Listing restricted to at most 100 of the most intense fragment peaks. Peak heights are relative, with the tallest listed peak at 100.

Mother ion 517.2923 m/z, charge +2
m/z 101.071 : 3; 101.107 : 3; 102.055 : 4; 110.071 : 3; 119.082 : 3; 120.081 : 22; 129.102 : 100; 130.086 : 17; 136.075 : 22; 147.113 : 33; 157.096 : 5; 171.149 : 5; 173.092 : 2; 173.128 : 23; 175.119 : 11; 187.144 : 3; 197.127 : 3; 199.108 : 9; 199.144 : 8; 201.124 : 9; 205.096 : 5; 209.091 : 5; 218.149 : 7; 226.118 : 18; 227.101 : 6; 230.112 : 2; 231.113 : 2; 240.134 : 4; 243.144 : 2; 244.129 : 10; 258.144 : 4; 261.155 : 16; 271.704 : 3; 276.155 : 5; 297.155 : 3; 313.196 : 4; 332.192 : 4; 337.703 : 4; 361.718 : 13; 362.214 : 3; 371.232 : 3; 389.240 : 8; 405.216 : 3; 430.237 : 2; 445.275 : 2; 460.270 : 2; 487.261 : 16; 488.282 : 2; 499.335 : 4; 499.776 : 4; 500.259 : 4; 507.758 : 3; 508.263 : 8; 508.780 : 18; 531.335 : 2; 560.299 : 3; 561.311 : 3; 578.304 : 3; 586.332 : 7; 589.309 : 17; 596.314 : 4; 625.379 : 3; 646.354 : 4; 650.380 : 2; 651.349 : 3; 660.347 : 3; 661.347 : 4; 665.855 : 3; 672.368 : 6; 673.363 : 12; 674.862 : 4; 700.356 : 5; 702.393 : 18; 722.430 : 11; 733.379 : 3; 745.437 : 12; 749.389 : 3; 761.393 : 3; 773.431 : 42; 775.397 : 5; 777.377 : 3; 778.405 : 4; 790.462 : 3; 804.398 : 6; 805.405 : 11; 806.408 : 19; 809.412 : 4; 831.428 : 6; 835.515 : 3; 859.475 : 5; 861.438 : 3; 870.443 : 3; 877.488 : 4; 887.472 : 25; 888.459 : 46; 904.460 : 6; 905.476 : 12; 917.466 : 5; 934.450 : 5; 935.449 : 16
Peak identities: 147.113 y1+ +K | 261.155 y2+ +N | 332.192 y3+ +A | 445.275 y4+ +L | 877.488 y7+ +RFE | 157.096 b2+ +VG | 313.196 b3+ +R | 460.270 b4+ +F | 589.309 b5+ +E | 702.393 b6+ +L | 773.431 b7+ +A | 887.472 b8+ +N | 130.086 y1-NH3+ | 243.144 y2-H2O+ | 244.129 y2-NH3+ | 859.475 y7-H2O+ | 870.443 b8-NH3+ | 129.102 a2+ | 561.311 a5+ | 745.437 a7+ | 508.780 p-NH3++ | 101.107 imm(K) | 102.055 imm(E) | 120.081 imm(F)
What it could be:
#1 VGRFELANK 99%
Modifications: none; Elemental formula: C46H76N14O13; Calculated mass: 1032.5716 Da; Matched intensity: 43%; Bond coverage: 7 of 8; Measured neutral mass: 1032.570 Da
Probable second peptide in the scan: FGGTSVGSAPR (2+), giving 175.119 y1+ | 205.096 b2+ | 430.237 y4+ | 487.261 y5+ | 586.332 y6+ | 673.363 y7+ | 831.428 y9+

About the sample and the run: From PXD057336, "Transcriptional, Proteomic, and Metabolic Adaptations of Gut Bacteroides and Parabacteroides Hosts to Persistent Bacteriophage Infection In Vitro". For digestion, trypsin was used. Acquisition: HCD on Orbitrap Exploris 480.